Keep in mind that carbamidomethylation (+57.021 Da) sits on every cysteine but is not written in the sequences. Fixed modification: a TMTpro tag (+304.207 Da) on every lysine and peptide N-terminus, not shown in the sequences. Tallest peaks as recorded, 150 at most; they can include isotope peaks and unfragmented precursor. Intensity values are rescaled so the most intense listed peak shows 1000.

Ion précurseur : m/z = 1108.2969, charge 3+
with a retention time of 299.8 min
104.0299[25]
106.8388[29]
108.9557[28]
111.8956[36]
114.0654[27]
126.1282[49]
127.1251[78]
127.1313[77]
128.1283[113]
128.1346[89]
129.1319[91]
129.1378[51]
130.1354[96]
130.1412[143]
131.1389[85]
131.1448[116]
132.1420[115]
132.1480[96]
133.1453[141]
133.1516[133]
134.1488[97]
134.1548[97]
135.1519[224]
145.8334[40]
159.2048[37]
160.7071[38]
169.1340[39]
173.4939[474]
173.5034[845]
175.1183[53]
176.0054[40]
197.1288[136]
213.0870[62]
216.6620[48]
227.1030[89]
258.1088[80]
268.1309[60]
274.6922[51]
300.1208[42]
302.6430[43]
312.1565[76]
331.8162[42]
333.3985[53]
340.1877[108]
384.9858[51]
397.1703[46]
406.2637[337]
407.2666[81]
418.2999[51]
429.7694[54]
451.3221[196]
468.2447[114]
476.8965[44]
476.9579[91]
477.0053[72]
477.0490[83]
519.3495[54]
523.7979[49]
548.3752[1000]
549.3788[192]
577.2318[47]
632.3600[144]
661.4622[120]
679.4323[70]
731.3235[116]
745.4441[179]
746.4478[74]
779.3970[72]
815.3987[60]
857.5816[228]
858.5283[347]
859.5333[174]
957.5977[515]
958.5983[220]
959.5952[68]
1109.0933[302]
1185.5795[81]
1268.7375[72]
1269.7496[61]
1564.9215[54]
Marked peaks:
451.3221  y1+
548.3752  y2+
274.6922  y2++
661.4622  y3+
857.5816  y5+
406.2637  b1+
632.3600  b3+
745.4441  b4+
858.5283  b5+
957.5977  b6+
1268.7375  b9+
169.1340  int. VP-CO
197.1288  int. VP
213.0870  int. DP
227.1030  int. PE
258.1088  int. EQ
312.1565  int. PVD
340.1877  int. PEL
407.2666  int. PVIP
468.2447  int. PELQ
126.1282  tag reporter
127.1251  tag reporter
127.1313  tag reporter
128.1283  tag reporter
128.1346  tag reporter
129.1319  tag reporter
129.1378  tag reporter
130.1354  tag reporter
130.1412  tag reporter
131.1389  tag reporter
131.1448  tag reporter
132.1420  tag reporter
132.1480  tag reporter
133.1453  tag reporter
133.1516  tag reporter
134.1488  tag reporter
134.1548  tag reporter
135.1519  tag reporter
549.3788  y2+ isotope
746.4478  b4+ isotope
859.5333  b5+ isotope
958.5983  b6+ isotope
959.5952  b6+ 2nd isotope
1269.7496  b9+ isotope
Best hit: TPELIVPVDPELQPSTSTEQPVIPK (0.90)
Elemental formula: C138[13C]14H250N30[15N]4O47
Precursor mass error: +3.6 ppm
Intensity explained: 66%
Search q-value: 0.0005
Precursor neutral mass: 3321.869 Da
Order not shown by the fragments: P2-E3, P7-D9, P10-Q20, P21-V22

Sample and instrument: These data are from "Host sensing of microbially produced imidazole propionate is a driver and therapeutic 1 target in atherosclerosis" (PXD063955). Taxon: Mus musculus. The proteins underwent trypsin digestion. Spectra from Orbitrap Fusion, fragmentation method HCD.